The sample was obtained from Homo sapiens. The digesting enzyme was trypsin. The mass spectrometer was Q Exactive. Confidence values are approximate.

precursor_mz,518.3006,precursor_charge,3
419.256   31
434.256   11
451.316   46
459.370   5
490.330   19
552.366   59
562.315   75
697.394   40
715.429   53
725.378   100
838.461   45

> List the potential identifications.
(tmtpro)-EQYLYTK(tmtpro) (99%)

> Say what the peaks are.
434.256 is b1, 451.316 is y1, 552.366 is y2, 562.315 is b2, 715.429 is y3, 725.378 is b3, 838.461 is b4

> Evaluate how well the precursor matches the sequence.
Theoretical m/z 518.3004; mass error +0.4 ppm.